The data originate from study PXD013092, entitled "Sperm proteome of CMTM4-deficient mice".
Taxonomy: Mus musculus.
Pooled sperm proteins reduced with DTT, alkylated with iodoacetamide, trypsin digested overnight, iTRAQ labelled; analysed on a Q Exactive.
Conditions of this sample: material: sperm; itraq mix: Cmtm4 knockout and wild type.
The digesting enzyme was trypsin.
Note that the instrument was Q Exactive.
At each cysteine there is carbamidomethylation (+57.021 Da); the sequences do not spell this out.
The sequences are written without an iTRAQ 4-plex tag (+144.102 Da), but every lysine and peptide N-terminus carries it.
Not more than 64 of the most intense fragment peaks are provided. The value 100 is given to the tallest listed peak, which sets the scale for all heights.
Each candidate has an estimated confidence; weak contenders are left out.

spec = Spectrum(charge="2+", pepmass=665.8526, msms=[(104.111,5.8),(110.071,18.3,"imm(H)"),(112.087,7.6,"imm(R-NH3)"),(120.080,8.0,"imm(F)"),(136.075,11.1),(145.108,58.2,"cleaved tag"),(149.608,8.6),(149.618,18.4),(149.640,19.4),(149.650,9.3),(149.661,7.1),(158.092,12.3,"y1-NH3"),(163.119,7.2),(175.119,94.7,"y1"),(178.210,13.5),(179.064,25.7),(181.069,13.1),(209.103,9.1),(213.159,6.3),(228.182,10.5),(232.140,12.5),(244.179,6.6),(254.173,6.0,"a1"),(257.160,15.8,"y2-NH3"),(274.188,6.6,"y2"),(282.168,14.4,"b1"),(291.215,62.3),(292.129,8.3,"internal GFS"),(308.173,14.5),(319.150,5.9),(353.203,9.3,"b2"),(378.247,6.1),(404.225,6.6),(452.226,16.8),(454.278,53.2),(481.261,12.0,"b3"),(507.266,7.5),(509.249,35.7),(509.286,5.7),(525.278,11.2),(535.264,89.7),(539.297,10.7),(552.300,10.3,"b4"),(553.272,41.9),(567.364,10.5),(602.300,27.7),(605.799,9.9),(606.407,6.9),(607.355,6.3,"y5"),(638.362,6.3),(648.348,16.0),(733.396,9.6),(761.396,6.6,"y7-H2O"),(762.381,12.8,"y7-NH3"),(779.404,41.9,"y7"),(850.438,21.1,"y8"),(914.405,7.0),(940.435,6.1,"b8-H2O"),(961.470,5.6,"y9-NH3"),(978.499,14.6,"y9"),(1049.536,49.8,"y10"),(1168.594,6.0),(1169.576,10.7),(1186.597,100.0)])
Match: HAQAN(deam)GFSVVR
Probability correct: 0.60